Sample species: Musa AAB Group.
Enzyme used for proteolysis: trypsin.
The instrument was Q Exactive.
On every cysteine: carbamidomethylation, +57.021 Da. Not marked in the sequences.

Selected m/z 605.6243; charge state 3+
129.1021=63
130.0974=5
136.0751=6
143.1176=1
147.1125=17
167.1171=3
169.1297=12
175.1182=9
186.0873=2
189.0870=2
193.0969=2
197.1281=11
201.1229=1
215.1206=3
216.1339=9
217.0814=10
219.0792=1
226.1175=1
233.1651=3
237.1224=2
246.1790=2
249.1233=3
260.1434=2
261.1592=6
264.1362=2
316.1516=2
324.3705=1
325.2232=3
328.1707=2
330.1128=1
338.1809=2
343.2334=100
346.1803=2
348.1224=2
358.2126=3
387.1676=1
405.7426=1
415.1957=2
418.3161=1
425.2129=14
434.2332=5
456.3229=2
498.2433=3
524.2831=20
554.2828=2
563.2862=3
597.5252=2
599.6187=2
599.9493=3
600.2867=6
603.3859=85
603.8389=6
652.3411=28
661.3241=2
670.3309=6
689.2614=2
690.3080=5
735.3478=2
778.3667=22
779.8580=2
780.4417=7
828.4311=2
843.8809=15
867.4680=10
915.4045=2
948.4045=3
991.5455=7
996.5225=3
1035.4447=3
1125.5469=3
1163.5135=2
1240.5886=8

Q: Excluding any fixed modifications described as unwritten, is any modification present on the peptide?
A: No modification to report.

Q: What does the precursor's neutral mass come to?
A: (m/z − 1.00728) × 3 = 1813.851 Da.

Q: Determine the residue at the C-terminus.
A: The residue is arginine (R).

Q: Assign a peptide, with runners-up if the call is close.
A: KMSEVDEESKQVSYR
Match probability: 99%

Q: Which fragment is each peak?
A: immonium Y = 136.0751; y1 = 175.1182; b2 = 260.1434; internal SEV = 316.1516; internal MSE-H2O = 330.1128; y2 = 338.1809; internal MSE = 348.1224; y3 = 425.2129; y7++ = 434.2332; y4 = 524.2831; y9-H2O++ = 554.2828; y9++ = 563.2862; precursor-H2O+++ = 599.6187; precursor-NH3+++ = 599.9493; precursor-NH3+++ isotope = 600.2867; y5 = 652.3411; y11-H2O++ = 661.3241; y11++ = 670.3309; b6 = 690.3080; y13++ = 778.3667; y6 = 780.4417; y14++ = 843.8809; y7 = 867.4680; b8 = 948.4045; y8 = 996.5225; b9 = 1035.4447; y9 = 1125.5469; b10 = 1163.5135; y10 = 1240.5886

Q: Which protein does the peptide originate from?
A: (wild Malaysian banana) hypothetical protein (GSMUA_225770.1, A0A804KGZ3, Musa acuminata), residues 141 to 155; it is shared, with other genes numbering 6.

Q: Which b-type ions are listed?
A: b2, b6, b8, b9 and b10.